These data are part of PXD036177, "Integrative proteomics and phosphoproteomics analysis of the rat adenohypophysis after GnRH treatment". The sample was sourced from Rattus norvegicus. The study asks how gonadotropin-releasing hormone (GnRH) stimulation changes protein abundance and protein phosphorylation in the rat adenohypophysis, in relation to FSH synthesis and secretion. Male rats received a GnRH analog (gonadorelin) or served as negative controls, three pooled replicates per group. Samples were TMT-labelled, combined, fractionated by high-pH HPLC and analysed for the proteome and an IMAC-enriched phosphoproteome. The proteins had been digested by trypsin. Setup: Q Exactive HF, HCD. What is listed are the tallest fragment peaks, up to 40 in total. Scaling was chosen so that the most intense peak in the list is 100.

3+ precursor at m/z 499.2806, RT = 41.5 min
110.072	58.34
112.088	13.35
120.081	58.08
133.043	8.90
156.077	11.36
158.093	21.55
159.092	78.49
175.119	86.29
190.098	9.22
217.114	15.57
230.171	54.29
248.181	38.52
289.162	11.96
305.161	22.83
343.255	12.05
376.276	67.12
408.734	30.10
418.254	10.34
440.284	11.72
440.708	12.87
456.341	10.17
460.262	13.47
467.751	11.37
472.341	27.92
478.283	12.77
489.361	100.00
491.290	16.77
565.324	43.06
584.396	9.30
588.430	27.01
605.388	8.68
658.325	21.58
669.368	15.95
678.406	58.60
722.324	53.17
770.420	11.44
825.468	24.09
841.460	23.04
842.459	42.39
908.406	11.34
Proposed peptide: [TMT6plex]-TEM[Oxidation]DWVLK[TMT6plex]
Reliability: 99%
Other possibilities: none
Mods: a TMT 6/10/11-plex tag on the N-terminus, oxidation on M3 and a TMT 6/10/11-plex tag on K8
Elemental formula: C62[13C]8H112N12[15N]2O19S
Monoisotopic mass: 1494.8158 Da
Precursor error: +2.8 ppm
Backbone bonds with an ion: 5 of 7
Organism: Rattus norvegicus
Neutral mass: 1494.820 Da
Stretches of unproven order: T1-E2, M3-D4
Interpreted peaks:
W immonium 159.09
tag ion 230.17
y1 376.28
b2 460.26
y2 489.36
y3 588.43
b4-CH4SO 658.33
b4 722.32
b5 908.41